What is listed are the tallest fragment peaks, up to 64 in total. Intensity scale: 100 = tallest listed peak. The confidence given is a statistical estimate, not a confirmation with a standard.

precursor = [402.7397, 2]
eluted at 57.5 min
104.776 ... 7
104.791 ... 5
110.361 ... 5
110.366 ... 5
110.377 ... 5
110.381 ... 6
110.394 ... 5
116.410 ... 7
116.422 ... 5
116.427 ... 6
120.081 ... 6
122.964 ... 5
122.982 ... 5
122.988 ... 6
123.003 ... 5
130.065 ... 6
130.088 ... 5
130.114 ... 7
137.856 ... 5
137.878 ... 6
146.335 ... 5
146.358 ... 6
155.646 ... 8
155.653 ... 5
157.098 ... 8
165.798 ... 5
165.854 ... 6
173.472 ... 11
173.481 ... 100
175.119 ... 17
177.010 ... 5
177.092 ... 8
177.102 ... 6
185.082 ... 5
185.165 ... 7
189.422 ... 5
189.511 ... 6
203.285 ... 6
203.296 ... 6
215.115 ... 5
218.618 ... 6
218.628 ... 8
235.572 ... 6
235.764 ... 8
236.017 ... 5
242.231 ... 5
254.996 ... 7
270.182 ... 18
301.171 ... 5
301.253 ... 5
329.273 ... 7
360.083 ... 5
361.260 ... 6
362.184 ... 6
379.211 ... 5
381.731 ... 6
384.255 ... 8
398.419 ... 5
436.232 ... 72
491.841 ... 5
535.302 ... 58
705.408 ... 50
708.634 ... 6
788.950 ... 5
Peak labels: {"y4": 436.232, "y5": 535.302, "y7": 705.408, "b3": 270.182, "y1": 175.119, "b2": 157.098, "y3-NH3": 362.184, "Imm-F": 120.081, "y4++": 218.618, "y2-NH3": 215.115, "y3": 379.211}
Putative IDs:
1) VGLVGFGR [99%]
Modifications: none
Chemical formula: C37H61N11O9
Calculated mass: 803.4654 Da
Explained intensity: 38%
Bonds covered: 6 of 7
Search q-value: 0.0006
Source protein: D-isomer specific 2-hydroxyacid dehydrogenase family protein (DVU_0339, Q72F75)
Position in protein: 146-153
Organism: Nitratidesulfovibrio vulgaris
Measured neutral mass: 803.465 Da
Stretches of unproven order: F6-G7

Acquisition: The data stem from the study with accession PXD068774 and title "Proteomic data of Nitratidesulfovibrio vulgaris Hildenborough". Sample: Nitratidesulfovibrio vulgaris str. Hildenborough. Protease used: trypsin. Which instrument and fragmentation? Orbitrap Fusion and HCD.